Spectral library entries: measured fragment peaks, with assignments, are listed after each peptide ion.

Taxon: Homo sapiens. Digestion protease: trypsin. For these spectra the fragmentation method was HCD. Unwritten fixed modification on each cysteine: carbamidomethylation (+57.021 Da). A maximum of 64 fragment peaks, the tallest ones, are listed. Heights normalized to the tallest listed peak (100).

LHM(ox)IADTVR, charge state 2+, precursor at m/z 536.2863
```text
(110.0721,12) "imm(H)"
(129.1028,3)
(131.1187,3)
(147.1133,2)
(149.0455,4)
(166.0618,15)
(175.1196,9) "y1"
(178.1346,5)
(207.1612,2)
(221.0850,3)
(221.1049,2)
(223.1560,12) "a2"
(225.1244,5)
(230.1137,3)
(234.1245,27)
(239.0961,2)
(242.1505,12)
(251.1512,100) "b2"
(281.0524,18)
(285.1021,2) "internal-HM(ox)"
(299.0627,40)
(316.1774,3)
(332.1714,1)
(334.1885,10) "b3-CH4SO"
(341.0214,2)
(344.9775,2)
(359.0302,3)
(371.1936,3)
(375.2362,21) "y3"
(380.1768,2) "b3-H2O"
(398.1870,16) "b3"
(415.0370,10)
(447.7451,7) "y8-CH4SO^2+"
(471.7507,2)
(479.7441,13) "y8^2+"
(486.7696,4)
(490.2636,5) "y4"
(495.2812,2)
(503.1100,6)
(504.2879,9) "parent-CH4SO^2+"
(511.2729,4) "b4"
(518.7675,2)
(561.3017,17) "y5"
(582.3109,2) "b5"
(632.3660,4)
(633.3396,2) "b6-CH4SO"
(674.3854,30) "y6"
(697.3354,4) "b6"
(703.4033,8)
(757.4230,49) "y7-CH4SO"
(803.4098,2) "y7-H2O"
(814.4391,4)
(821.4214,53) "y7"
(832.4442,24)
(842.4663,3)
(943.4814,3)
```
Confidence: 0.99